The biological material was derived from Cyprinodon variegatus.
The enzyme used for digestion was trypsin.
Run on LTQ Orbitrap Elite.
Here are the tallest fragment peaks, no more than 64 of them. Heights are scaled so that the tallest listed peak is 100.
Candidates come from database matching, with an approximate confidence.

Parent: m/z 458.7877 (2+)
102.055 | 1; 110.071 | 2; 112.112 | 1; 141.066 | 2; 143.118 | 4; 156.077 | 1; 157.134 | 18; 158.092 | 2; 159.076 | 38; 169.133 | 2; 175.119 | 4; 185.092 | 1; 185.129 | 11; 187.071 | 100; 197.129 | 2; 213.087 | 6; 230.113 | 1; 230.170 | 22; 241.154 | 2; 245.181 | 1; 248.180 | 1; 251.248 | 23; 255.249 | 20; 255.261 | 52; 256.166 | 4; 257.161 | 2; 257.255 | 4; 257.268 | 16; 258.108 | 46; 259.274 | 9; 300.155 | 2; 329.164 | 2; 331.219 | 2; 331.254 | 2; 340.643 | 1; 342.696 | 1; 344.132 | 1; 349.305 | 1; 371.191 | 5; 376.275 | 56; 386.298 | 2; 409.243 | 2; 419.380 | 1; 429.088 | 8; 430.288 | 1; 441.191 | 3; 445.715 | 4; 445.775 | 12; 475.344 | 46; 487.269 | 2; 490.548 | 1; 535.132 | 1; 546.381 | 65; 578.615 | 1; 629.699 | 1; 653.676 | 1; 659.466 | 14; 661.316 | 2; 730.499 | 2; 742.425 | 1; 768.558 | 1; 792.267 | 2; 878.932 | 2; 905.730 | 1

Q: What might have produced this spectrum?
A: DAALAVK(tmt) - high

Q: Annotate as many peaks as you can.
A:
157.134 → internal AL-CO
159.076 → a2
185.129 → internal AL
187.071 → b2
230.113 → a3
230.170 → tag ion
256.166 → internal AAL
258.108 → b3
371.191 → b4
376.275 → y1
475.344 → y2
546.381 → y3
659.466 → y4
730.499 → y5